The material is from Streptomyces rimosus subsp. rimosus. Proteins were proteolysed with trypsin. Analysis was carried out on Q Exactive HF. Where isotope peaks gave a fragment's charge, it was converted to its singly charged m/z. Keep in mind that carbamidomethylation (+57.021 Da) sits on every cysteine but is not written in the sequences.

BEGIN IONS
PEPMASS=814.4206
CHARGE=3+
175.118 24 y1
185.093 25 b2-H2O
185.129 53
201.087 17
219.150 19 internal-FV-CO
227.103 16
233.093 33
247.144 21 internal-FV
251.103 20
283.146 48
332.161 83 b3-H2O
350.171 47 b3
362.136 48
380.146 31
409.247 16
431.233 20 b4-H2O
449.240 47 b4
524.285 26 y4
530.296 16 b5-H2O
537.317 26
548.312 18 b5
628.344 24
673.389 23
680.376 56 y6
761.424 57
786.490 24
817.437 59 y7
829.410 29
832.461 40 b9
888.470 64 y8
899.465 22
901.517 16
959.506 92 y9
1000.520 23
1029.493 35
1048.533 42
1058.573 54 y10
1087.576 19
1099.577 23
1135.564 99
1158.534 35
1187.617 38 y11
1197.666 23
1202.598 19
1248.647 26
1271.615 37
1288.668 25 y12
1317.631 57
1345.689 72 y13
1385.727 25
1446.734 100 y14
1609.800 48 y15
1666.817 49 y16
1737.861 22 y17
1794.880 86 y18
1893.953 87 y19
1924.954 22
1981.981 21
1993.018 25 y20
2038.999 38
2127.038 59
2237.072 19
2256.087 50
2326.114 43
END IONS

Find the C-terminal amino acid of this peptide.
The residue is arginine (R).

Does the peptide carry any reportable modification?
No modifications to list.

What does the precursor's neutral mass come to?
2440.240 Da; that is (m/z − 1.00728) times 3.

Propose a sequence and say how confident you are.
TTFVVVGAGYTGTEVAAHGVTFTR
Posterior probability: 99%
Alternative assignments: none found